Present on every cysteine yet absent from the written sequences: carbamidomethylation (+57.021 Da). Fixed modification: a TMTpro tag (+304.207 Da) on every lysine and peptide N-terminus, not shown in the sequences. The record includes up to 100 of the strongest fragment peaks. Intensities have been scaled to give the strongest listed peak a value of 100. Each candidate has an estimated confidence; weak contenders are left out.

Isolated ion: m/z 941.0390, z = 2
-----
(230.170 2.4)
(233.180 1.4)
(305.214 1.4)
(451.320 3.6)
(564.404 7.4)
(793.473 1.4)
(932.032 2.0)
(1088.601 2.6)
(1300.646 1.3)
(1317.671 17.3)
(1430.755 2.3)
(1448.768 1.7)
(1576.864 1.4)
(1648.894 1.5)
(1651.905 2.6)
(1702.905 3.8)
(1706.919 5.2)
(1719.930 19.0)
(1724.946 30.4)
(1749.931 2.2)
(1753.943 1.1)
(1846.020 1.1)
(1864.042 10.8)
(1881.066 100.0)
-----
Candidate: QREQLENDLK (high, 90%)
Modified residues: only the fixed ones | Molecular formula: C68[13C]14H139N19[15N]4O26 | Precursor error: +1.2 ppm | Intensity explained: 62% | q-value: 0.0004 | Species: Python bivittatus | Measured neutral mass: 1880.063 Da
Fragment matches: y1 = 451.32 | y2 = 564.40 | y4 = 793.47 | b6 = 1088.60 | b8 = 1317.67 | b9 = 1430.76 | b8-NH3 = 1300.65 | precursor-H2O++ = 932.03 | precursor = 1881.07 | whole tag = 305.21

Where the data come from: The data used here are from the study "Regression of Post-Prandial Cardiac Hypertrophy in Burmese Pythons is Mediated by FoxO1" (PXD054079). The sample was taken from Python bivittatus. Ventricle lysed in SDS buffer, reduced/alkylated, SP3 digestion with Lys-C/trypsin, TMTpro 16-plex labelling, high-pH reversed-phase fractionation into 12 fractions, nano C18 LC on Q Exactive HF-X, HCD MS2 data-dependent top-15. Recorded for this sample: material: heart ventricle tissue; mixed: pooled feeding timepoints (TMT multiplex). Proteins were digested with trypsin. The peptides were measured on Q Exactive HF-X. Processing: isotope clusters collapsed and converted to charge 1; other peaks left as measured.